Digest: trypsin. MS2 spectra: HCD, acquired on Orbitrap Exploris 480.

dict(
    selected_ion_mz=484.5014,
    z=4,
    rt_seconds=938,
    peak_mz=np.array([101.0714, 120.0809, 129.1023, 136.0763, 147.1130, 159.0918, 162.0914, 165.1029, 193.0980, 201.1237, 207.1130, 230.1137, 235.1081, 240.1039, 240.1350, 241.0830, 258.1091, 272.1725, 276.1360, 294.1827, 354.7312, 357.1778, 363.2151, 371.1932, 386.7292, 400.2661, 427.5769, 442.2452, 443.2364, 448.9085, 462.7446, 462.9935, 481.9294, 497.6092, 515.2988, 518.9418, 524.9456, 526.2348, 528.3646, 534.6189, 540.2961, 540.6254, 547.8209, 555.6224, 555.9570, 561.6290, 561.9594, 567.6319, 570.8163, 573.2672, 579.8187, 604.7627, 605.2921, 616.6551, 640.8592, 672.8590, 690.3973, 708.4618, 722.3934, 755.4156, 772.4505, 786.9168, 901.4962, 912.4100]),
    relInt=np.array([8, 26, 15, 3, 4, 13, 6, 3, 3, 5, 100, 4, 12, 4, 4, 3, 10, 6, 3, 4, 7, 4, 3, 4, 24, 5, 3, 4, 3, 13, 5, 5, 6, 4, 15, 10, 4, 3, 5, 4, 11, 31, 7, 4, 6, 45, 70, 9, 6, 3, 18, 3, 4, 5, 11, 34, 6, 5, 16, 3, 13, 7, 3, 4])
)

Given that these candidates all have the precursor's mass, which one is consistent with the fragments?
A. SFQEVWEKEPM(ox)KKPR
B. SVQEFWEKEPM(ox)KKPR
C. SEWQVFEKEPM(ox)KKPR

Choice A (SFQEVWEKEPM(ox)KKPR). How many b and y ions match? 17 for A, 11 for B and 9 for C.

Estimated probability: 99%
Fragment assignments:
207.1130  a2
672.8590  y10^2
120.0809  immonium F
386.7292  y6^2
579.8187  y9^2
722.3934  y11^2
515.2988  y8^2
772.4505  y6
448.9085  y10^3
159.0918  immonium W
235.1081  b2
640.8592  y10-CH4SO^2
258.1091  internal QE
567.6319  y13^3
101.0714  immonium Q
354.7312  y6-CH4SO^2
547.8209  y9-CH4SO^2
786.9168  y12^2
272.1725  y2
481.9294  y11^3
690.3973  y11-CH4SO^2
570.8163  y9-H2O^2
400.2661  y3
528.3646  y4
462.7446  y14^4
462.9935  y14^4 iso1
616.6551  y14^3
230.1137  internal QE-CO
524.9456  y12^3
357.1778  internal QEV
442.2452  y7-H2O^2
276.1360  internal FQ
901.4962  y7
573.2672  b5-H2O